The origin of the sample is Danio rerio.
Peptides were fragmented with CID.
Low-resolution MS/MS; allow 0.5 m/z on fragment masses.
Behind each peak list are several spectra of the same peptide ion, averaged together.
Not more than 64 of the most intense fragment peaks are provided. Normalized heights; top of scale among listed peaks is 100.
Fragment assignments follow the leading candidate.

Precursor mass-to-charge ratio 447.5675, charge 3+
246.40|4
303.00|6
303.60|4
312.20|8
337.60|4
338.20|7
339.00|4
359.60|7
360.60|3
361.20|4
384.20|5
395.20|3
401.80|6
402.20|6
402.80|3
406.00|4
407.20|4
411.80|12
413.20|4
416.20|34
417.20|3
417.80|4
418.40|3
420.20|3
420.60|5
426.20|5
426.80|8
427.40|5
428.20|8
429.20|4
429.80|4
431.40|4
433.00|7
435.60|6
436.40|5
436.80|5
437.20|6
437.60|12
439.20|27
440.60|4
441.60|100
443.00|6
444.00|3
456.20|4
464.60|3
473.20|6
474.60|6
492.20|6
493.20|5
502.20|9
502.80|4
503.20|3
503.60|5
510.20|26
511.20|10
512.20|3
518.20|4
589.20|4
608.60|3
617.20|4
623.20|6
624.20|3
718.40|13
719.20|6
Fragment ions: y2 +YR at 338.20; y3 +T at 439.20; y4 +A at 510.20; b4 at 518.20; b5 +A at 589.20; b6 +E at 718.40; b7++ +I at 416.20; b9++ +AT at 502.20; a3 at 361.20; parent-H2O+++ at 441.60; y4 iso1 at 511.20
First choice: M[+15.9949]KLEAEIATYR (prob. 99%)
Molecular formula: C58H97N15O19S | Calculated monoisotopic mass: 1339.6806 Da | Share of listed intensity explained: 47% | From protein: Keratin, type I cytoskeletal 18 (krt18, Q7ZTS4) | Location: 375-385 | Order taken from the database: M1-E4, Y10-R11